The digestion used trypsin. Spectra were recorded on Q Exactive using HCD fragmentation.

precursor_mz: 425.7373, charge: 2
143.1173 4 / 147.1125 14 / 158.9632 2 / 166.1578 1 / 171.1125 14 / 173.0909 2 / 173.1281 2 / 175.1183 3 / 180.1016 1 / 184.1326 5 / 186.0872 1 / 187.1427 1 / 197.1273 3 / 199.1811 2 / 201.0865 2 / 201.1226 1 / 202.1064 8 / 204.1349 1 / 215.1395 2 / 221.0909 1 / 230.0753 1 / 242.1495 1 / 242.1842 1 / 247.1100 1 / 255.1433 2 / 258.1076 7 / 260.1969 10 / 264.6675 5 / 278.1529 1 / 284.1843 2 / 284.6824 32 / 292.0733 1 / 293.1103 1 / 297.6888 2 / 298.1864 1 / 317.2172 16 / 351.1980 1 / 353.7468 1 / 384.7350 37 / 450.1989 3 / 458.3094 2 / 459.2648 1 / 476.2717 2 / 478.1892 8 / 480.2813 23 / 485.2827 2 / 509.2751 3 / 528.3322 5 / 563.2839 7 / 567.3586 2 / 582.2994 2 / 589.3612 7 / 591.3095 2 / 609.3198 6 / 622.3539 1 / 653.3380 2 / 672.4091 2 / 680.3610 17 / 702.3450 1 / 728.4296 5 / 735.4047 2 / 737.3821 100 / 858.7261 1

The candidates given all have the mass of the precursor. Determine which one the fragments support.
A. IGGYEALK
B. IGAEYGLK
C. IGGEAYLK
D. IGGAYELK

B. Matched b and y ions by option: 5 for A, 9 for B, 5 for C and 5 for D.

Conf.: 99%
Assigned peaks: 737.3821 y7 | 480.2813 y4 | 680.3610 y6 | 317.2172 y3 | 171.1125 b2 | 147.1125 y1 | 260.1969 y2 | 258.1076 internal GAE | 609.3198 y5 | 143.1173 a2 | 201.0865 internal AE | 591.3095 y5-H2O | 173.0909 internal AE-CO | 293.1103 internal EY | 242.1495 b3 | 221.0909 internal YG | 242.1842 y2-H2O